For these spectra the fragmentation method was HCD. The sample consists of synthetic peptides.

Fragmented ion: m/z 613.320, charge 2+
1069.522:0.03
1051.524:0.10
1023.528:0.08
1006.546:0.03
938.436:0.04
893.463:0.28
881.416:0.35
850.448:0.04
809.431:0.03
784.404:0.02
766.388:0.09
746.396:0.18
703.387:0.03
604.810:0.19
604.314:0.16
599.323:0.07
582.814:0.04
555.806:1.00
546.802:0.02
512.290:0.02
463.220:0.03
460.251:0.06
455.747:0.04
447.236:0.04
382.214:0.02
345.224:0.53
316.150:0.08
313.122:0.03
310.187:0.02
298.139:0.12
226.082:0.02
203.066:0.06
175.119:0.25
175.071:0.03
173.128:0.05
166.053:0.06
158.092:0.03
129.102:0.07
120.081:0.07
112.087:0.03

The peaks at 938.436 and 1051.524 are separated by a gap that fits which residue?
Measured gap 113.088 versus residue mass 113.084: a match to leucine or isoleucine (L/I).

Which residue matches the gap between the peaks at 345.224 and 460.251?
The interval measures 115.027 and matches aspartate (D), residue mass 115.027.

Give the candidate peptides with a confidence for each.
- DSIFFRDGIR 0.99

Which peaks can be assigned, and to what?
mz,ion
112.087,imm(R-NH3)
120.081,imm(F)
158.092,y1-NH3
175.071,a2
175.119,y1
203.066,b2
298.139,b3-H2O
316.150,b3
345.224,y3
382.214,y6^2
447.236,y7-NH3^2
455.747,y7^2
460.251,y4
463.220,b4
512.290,y8^2
546.802,y9-H2O^2
555.806,y9^2
599.323,y5-NH3
604.314,prec-H2O^2
604.810,prec-NH3^2
746.396,y6-NH3
766.388,b6
881.416,b7
893.463,y7-NH3
938.436,b8
1006.546,y8-NH3
1023.528,a9
1051.524,b9

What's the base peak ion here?
The ion y9^2 gives the peak at m/z 555.806; it corresponds to the last 9 residues (SIFFRDGIR), charge 2+.

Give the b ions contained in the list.
b2, b3, b4, b6, b7, b8 and b9.

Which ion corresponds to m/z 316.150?
You are looking at b3 at m/z 316.150, which corresponds to the first 3 residues (DSI), charge 1+.

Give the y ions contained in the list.
y1, y3, y4, y6, y7, y8 and y9.